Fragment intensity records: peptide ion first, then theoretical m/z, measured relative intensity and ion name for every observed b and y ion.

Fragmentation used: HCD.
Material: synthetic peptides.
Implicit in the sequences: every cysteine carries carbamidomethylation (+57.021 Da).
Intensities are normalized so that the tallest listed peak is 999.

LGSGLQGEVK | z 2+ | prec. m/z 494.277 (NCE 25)
147.113,131 <y1>; 171.113,398 <b2>; 246.181,172 <y2>; 258.145,148 <b3>; 280.656,4 <y5^2>; 315.166,66 <b4>; 337.198,40 <y6^2>; 365.708,19 <y7^2>;
375.224,12 <y3>; 409.224,360 <y8^2>; 428.250,61 <b5>; 432.245,275 <y4>; 437.735,78 <y9^2>; 556.309,45 <b6>; 560.304,357 <y5>; 673.388,139 <y6>;
730.409,323 <y7>; 742.373,46 <b8>; 817.441,684 <y8>; 841.441,42 <b9>; 874.463,999 <y9>

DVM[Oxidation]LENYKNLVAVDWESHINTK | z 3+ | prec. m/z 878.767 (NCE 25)
147.113,153 <y1>; 215.103,203 <b2>; 248.160,220 <y2>; 362.138,824 <b3>; 362.203,336 <y3>; 475.222,154 <b4>; 475.287,175 <y4>; 507.754,443 <y8^2>;
562.258,346 <b9^2>; 565.267,248 <y9^2>; 604.265,148 <b5>; 612.346,290 <y5>; 614.801,411 <y10^2>; 618.800,677 <b10^2>; 650.320,549 <y11^2>; 668.334,496 <b11^2>;
699.378,596 <y6>; 699.854,179 <y12^2>; 703.853,532 <b12^2>; 753.387,109 <b13^2>; 756.396,197 <y13^2>; 810.901,93 <b14^2>; 828.421,412 <y7>; 877.465,128 <y15^2>;
881.371,151 <b7>; 958.997,178 <y16^2>; 1009.466,140 <b8>; 1014.500,635 <y8>; 1016.018,397 <y17^2>; 1080.540,511 <y18^2>; 1123.509,399 <b9>; 1129.527,999 <y9>;
1137.082,475 <y19^2>; 1194.070,120 <b20^2>; 1210.599,187 <y20^2>; 1228.596,464 <y10>; 1236.593,482 <b10>; 1299.633,873 <y11>; 1335.661,213 <b11>; 1406.698,197 <b12>

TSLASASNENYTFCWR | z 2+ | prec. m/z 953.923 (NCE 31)
175.119,269 <y1>; 189.087,237 <b2>; 302.171,273 <b3>; 361.198,207 <y2>; 373.208,115 <b4>; 521.229,302 <y3>; 668.297,296 <y4>; 769.345,405 <y5>;
932.408,308 <y6>; 1046.451,546 <y7>; 1175.494,318 <y8>; 1289.537,410 <y9>; 1376.569,999 <y10>; 1447.606,600 <y11>; 1534.638,920 <y12>; 1605.675,328 <y13>

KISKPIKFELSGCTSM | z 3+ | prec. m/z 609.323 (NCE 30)
150.058,999 <y1>; 237.090,824 <y2>; 242.186,231 <b2>; 329.218,71 <b3>; 338.138,52 <y3>; 457.313,173 <b4>; 592.874,78 <b10^2>; 636.390,81 <b11^2>;
664.900,183 <b12^2>; 667.450,74 <b6>; 744.916,294 <b13^2>; 795.440,287 <b14^2>; 838.956,227 <b15^2>

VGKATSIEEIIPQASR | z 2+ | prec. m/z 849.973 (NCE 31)
175.119,98 <y1>; 262.151,28 <y2>; 285.192,124 <b3>; 333.188,27 <y3>; 356.229,273 <b4>; 457.277,120 <b5>; 461.247,34 <y4>; 544.309,100 <b6>;
558.299,999 <y5>; 657.393,146 <b7>; 671.383,306 <y6>; 672.362,78 <y12^2>; 771.928,173 <y14^2>; 784.468,229 <y7>; 786.436,34 <b8>; 800.439,106 <y15^2>;
913.510,243 <y8>; 915.478,93 <b9>; 1028.562,210 <b10>; 1042.553,645 <y9>; 1141.646,188 <b11>; 1155.637,262 <y10>; 1242.669,409 <y11>; 1343.717,385 <y12>;
1414.754,259 <y13>

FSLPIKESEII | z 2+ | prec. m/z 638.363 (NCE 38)
132.102,999 <y1>; 235.108,647 <b2>; 245.186,293 <y2>; 348.192,37 <b3>; 445.245,144 <b4>; 464.771,39 <y8^2>; 558.329,39 <b5>; 718.398,291 <y6>;
815.466,197 <b7>; 831.482,40 <y7>; 902.498,162 <b8>; 928.535,259 <y8>; 1031.541,314 <b9>